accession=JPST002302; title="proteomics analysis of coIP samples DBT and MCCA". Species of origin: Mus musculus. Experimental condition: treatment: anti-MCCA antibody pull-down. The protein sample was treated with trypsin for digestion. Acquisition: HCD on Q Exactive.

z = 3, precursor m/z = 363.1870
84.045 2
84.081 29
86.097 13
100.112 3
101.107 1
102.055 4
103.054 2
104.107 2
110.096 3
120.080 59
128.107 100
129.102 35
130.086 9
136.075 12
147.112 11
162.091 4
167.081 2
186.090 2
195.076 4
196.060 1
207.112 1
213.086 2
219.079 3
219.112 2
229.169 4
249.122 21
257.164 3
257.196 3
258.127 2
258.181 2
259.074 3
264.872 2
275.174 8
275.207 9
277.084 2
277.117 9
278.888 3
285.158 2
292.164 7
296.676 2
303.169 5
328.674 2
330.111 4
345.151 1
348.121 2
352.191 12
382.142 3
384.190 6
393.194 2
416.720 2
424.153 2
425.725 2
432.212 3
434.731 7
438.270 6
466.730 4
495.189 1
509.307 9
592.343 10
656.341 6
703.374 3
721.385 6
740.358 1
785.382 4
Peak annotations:
147.112: y1 +K
275.207: y2 +K
438.270: y3 +Y
509.307: y4 +A
656.341: y5 +M(+15.99)
328.674: y5²⁺
785.382: y6 +E
393.194: y6²⁺
466.730: y7²⁺ +F
303.169: b2 +(+42.01)-LF
432.212: b3 +E
129.102: y1-H2O
130.086: y1-NH3
257.196: y2-H2O
258.181: y2-NH3
592.343: y5-CH4SO
296.676: y5-CH4SO²⁺
721.385: y6-CH4SO
384.190: y6-H2O²⁺
434.731: y7-CH4SO²⁺
285.158: b2-H2O
128.107: a1
275.174: a2
219.079: M(+15.99)A internal
249.122: FE-CO internal
259.074: EM(+15.99)-H2O internal
277.084: EM(+15.99) internal
277.117: FE internal
292.164: YK internal
330.111: EM(+15.99)A-H2O internal
348.121: EM(+15.99)A internal
382.142: M(+15.99)AY internal
424.153: FEM(+15.99) internal
495.189: FEM(+15.99)A internal
84.045: imm. E-H2O
84.081: imm. K-NH3
86.097: imm. L/I
101.107: imm. K
102.055: imm. E
120.080: imm. F
136.075: imm. Y
Possible identities:
* (+42.01)-LFEM(+15.99)AYKK (confidence 85%)
Mods: acetylation on the N-terminus and oxidation on M4 | Monoisotopic mass: 1086.5420 Da | Mass error: -2.6 ppm | Intensity explained: 87% | Taxon: Mus musculus | Residues whose order the peaks leave open: none